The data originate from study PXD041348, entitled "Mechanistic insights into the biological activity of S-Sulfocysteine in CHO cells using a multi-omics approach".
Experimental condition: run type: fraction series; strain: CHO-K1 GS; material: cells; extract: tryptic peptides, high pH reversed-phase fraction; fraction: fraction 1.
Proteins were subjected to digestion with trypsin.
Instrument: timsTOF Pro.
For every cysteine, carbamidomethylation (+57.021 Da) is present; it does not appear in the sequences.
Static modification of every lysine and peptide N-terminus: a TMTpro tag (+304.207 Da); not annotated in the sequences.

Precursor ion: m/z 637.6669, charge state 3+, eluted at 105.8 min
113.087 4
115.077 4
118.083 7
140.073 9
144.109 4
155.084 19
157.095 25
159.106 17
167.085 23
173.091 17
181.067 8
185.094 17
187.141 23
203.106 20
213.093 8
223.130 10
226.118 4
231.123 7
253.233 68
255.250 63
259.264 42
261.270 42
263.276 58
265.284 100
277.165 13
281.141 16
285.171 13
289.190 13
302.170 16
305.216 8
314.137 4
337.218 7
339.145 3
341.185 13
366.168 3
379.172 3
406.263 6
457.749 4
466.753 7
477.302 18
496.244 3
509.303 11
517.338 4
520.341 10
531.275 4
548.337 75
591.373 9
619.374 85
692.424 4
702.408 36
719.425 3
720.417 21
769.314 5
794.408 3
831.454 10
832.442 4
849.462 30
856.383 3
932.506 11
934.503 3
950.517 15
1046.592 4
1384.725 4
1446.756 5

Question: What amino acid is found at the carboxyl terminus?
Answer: Valine, symbol V.

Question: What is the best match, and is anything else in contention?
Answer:
1) TAAATETLESTTAGPSV [99%]

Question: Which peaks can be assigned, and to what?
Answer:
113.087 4 ?
115.077 4 ?
118.083 7 ?
140.073 9 ?
144.109 4 ?
155.084 19 ?
157.095 25 ?
159.106 17 ?
167.085 23 ?
173.091 17 ?
181.067 8 ?
185.094 17 ?
187.141 23 ?
203.106 20 ?
213.093 8 ?
223.130 10 ?
226.118 4 AGP internal
231.123 7 ?
253.233 68 ?
255.250 63 ?
259.264 42 ?
261.270 42 ?
263.276 58 ?
265.284 100 ?
277.165 13 ?
281.141 16 ?
285.171 13 ?
289.190 13 ?
302.170 16 y3
305.216 8 whole tag
314.137 4 ?
337.218 7 ?
339.145 3 ?
341.185 13 y4-H2O
366.168 3 ?
379.172 3 ?
406.263 6 b1
457.749 4 ?
466.753 7 ?
477.302 18 b2
496.244 3 ?
509.303 11 ?
517.338 4 ?
520.341 10 a3
531.275 4 y6
548.337 75 b3
591.373 9 ?
619.374 85 b4
692.424 4 a5
702.408 36 b5-H2O
719.425 3 ?
720.417 21 b5
769.314 5 ?
794.408 3 ?
831.454 10 b6-H2O
832.442 4 ?
849.462 30 b6
856.383 3 ?
932.506 11 b7-H2O
934.503 3 ?
950.517 15 b7
1046.592 4 ?
1384.725 4 ?
1446.756 5 ?

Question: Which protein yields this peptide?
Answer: Lysine--tRNA ligase (KARS1, P37879), residues 581 to 597.

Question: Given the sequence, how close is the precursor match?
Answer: The calculated m/z equals 637.6674; accordingly, the error equals -0.9 ppm.

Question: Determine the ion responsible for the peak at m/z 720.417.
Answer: You are looking at b5 at m/z 720.417, which corresponds to the first 5 residues (TAAAT), charge 1+.